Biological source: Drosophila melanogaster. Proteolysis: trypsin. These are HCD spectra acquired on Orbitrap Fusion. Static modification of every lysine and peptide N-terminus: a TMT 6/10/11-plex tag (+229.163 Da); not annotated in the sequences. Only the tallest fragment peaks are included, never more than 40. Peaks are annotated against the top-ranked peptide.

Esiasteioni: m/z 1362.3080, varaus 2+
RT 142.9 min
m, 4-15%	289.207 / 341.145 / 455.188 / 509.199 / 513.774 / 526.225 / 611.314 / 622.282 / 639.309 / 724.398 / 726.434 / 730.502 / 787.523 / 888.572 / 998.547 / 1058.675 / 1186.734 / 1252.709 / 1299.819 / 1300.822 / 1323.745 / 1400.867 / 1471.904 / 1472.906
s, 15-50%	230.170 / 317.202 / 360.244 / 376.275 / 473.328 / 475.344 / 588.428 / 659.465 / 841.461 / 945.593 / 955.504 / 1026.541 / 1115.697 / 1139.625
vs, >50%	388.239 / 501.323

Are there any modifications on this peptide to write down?
None to report.

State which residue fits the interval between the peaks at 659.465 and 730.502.
Gap of 71.037 observed, consistent with residue mass 71.037 for alanine (A).

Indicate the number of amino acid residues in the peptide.
Residues: 24.

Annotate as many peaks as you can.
{"501.323": "b3", "388.239": "b2", "376.275": "y1", "230.170": "tag ion", "475.344": "y2", "841.461": "b6", "473.328": "a3", "1026.541": "b8", "945.593": "y8", "1139.625": "b9", "317.202": "b1", "360.244": "a2", "588.428": "y3", "1115.697": "y10", "659.465": "y4", "955.504": "b7", "787.523": "y6", "1186.734": "y11", "1252.709": "b10", "526.225": "PQDNA internal", "341.145": "PQD internal", "639.309": "PQDNAL internal", "1323.745": "b11", "888.572": "y7", "726.434": "b5", "730.502": "y5", "455.188": "PQDN internal", "1472.906": "y14 isotope", "1400.867": "y13", "1300.822": "y12 isotope", "998.547": "a8", "1058.675": "y9", "1471.904": "y14", "1299.819": "y12", "289.207": "a1"}

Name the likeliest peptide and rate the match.
SALPQDNALLATLAGLGTGAAIVK, almost certain, 99%

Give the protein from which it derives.
GEO09659p1 (Dmel\CG13220, Q6NP72), residues 115 to 138.

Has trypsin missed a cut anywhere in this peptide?
None.

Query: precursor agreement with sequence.
Against the calculated m/z of 1362.3072, the error is +0.6 ppm.

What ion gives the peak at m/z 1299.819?
The ion y12 accounts for m/z 1299.819: the last 12 residues (LAGLGTGAAIVK), charge 1+.